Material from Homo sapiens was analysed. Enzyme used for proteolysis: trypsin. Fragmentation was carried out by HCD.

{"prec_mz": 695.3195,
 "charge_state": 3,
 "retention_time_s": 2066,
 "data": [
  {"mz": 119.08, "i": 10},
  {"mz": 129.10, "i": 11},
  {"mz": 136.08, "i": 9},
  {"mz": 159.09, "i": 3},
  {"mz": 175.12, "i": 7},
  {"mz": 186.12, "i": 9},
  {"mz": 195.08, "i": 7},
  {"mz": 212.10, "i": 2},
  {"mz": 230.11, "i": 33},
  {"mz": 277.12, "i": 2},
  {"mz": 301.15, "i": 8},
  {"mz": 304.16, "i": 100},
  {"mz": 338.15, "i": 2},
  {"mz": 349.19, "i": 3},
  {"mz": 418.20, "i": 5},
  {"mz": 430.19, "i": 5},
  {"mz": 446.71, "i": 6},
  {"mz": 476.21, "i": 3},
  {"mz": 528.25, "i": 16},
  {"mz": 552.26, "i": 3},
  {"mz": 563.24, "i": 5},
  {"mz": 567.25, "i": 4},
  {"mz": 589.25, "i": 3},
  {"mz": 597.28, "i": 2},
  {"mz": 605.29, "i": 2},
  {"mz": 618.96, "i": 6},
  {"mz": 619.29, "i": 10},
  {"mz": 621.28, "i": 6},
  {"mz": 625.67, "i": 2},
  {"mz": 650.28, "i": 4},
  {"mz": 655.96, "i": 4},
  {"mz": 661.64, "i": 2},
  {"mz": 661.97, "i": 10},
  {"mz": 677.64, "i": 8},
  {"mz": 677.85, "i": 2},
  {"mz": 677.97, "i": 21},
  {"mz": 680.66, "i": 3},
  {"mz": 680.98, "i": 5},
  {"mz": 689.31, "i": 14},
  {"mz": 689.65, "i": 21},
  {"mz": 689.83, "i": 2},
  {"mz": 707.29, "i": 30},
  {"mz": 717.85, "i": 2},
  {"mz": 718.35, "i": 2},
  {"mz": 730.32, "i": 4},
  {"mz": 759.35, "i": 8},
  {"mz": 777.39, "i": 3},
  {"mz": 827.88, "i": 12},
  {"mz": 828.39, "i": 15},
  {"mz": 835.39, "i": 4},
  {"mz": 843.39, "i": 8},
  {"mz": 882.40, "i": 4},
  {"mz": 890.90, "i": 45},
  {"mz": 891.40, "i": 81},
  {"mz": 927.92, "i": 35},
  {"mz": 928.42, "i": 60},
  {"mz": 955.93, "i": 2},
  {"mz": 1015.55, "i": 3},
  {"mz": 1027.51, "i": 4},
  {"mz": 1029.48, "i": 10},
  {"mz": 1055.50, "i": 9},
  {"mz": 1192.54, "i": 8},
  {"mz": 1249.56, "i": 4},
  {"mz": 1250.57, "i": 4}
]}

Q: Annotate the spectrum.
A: 136.08 [imm. Y], 159.09 [imm. W], 175.12 [y1], 186.12 [internal GK], 212.10 [b2-H2O], 230.11 [b2], 301.15 [b3], 304.16 [y2], 338.15 [internal AEH], 349.19 [internal YGK], 418.20 [y8^2+], 430.19 [b4], 446.71 [y9^2+], 476.21 [y4], 563.24 [y5], 567.25 [b5], 618.96 [y16^3+], 619.29 [y16^3+ M+1], 621.28 [y11^2+], 650.28 [y6], 661.64 [y17^3+], 689.31 [prec-H2O^3+], 689.65 [prec-NH3^3+], 707.29 [y7], 717.85 [b12^2+], 718.35 [b12^2+ M+1], 730.32 [b6], 759.35 [y13^2+], 827.88 [y14^2+], 828.39 [y14^2+ M+1], 835.39 [y8], 843.39 [b7], 882.40 [b16-NH3^2+], 890.90 [b16^2+], 891.40 [b16^2+ M+1], 927.92 [y16^2+], 928.42 [y16^2+ M+1], 1029.48 [b8], 1192.54 [b9], 1249.56 [b10], 1250.57 [b10 M+1]

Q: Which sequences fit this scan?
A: TQAEHYLWYGKGSSGDER (prob. 99%)